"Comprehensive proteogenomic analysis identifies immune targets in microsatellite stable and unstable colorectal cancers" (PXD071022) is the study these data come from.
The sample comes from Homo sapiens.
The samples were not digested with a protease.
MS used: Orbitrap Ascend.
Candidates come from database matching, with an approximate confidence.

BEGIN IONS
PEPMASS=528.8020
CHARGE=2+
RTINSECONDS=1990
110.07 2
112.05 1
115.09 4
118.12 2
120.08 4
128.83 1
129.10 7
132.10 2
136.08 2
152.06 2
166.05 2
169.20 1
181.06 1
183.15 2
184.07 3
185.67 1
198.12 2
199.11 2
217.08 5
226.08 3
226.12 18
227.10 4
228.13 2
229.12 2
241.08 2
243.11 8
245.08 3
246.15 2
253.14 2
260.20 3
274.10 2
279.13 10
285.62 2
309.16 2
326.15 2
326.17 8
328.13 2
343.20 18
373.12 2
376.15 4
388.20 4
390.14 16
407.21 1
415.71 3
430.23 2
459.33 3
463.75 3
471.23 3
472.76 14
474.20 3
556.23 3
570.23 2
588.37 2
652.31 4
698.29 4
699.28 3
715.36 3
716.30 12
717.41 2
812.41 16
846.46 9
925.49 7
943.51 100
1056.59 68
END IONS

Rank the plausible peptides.
1. IPEEEAKKL, 99%

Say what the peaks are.
132.10 is y1, 183.15 is a2, 260.20 is y2, 459.33 is y4, 463.75 is y8-NH3²⁺, 556.23 is int. PEEEA, 588.37 is y5, 717.41 is y6, 846.46 is y7, 925.49 is b8, 943.51 is y8, 1056.59 is precursor

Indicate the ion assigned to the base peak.
m/z 943.51 is identified as y8, representing the last 8 residues (PEEEAKKL), charge 1+.